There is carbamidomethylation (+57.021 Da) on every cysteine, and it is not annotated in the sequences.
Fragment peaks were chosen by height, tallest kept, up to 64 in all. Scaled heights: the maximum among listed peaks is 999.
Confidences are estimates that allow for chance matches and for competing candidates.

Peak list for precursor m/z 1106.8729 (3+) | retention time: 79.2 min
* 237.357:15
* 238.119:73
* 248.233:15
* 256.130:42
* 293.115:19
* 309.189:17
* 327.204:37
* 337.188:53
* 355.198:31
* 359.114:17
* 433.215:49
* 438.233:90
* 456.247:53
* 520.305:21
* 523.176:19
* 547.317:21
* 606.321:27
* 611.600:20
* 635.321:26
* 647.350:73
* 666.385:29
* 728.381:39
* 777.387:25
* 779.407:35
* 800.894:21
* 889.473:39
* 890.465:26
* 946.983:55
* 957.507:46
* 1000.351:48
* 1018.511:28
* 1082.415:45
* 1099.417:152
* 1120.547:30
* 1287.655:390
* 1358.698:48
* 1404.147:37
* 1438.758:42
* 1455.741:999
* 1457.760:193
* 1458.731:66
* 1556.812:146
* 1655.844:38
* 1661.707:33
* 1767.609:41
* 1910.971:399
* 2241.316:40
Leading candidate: SFYEDDENVVPIPGTVTPAPATELETLGSNR 90%
Modified residues: none
Monoisotopic mass: 3317.5939 Da
Precursor mass error: +0.9 ppm
Matched intensity: 77%
Bonds covered: 12 of 30
Organism: Candida albicans
Neutral mass: 3317.597 Da
Residues whose order the peaks leave open: S1-N8, V10-I12, P13-T15, P20-T22, L24-E25, T26-L27, G28-R31
Peak annotations: 1455.741 = y14, 1910.971 = y19, 1287.655 = y12, 1099.417 = b9, 1556.812 = y15, 438.233 = int PAPAT, 238.119 = int PGT-H2O, 647.350 = y6, 946.983 = y19-H2O^2, 456.247 = int PGTVT, 337.188 = int PAPA, 433.215 = y4, 1358.698 = y13, 1000.351 = b8, 1082.415 = b9-NH3, 256.130 = int PGT, 889.473 = y8, 728.381 = y14^2, 1655.844 = y16, 355.198 = int PGTV, 1018.511 = y9, 635.321 = y12-H2O^2, 293.115 = int YE

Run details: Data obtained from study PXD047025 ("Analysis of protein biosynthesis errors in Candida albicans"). Sampled organism(s): Candida albicans. Conditions of this sample: strain: T0; genotype: wild type; material: cells; medium: YPD; time: exponential phase (OD 1.0-1.5). Digestion: trypsin. Note that the instrument was Q Exactive.